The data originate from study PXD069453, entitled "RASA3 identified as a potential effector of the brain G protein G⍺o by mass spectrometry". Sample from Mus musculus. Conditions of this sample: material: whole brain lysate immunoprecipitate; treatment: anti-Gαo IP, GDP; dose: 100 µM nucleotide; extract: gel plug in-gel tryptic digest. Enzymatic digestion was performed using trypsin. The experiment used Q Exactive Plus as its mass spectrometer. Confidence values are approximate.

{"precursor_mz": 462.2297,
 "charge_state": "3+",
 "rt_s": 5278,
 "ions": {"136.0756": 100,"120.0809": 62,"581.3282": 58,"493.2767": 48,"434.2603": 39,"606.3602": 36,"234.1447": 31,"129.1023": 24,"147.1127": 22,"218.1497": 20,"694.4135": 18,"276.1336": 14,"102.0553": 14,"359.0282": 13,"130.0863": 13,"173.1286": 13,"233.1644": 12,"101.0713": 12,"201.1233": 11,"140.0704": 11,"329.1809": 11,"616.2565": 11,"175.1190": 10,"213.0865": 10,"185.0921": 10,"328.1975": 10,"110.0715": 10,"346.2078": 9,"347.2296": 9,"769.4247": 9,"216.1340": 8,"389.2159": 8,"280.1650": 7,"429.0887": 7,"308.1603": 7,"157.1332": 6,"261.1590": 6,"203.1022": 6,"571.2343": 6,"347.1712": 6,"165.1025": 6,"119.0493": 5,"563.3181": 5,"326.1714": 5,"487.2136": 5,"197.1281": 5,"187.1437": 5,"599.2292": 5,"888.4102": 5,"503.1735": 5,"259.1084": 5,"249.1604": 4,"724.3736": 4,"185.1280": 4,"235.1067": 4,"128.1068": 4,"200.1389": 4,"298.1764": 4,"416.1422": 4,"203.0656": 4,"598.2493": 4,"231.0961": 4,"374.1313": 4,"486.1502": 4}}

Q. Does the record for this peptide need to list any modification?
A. The answer is no.

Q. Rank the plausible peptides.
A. LSDGNEYLFQAK, 0.99

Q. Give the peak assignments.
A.
| m/z | ion |
|---|---|
| 147.1127 | y1 |
| 218.1497 | y2 |
| 346.2078 | y3 |
| 493.2767 | y4 |
| 606.3602 | y5 |
| 769.4247 | y6 |
| 201.1233 | b2 |
| 487.2136 | b5 |
| 616.2565 | b6 |
| 129.1023 | y1-H2O |
| 130.0863 | y1-NH3 |
| 200.1389 | y2-H2O |
| 328.1975 | y3-H2O |
| 329.1809 | y3-NH3 |
| 598.2493 | b6-H2O |
| 599.2292 | b6-NH3 |
| 173.1286 | a2 |
| 203.0656 | int(SD) |
| 233.1644 | int(LF-CO) |
| 261.1590 | int(LF) |
| 276.1336 | int(FQ) |
| 347.1712 | int(FQA) |
| 374.1313 | int(SDGN) |
| 389.2159 | int(LFQ) |
| 416.1422 | int(DGNE) |
| 101.0713 | immonium Q |
| 102.0553 | immonium E |
| 120.0809 | immonium F |
| 136.0756 | immonium Y |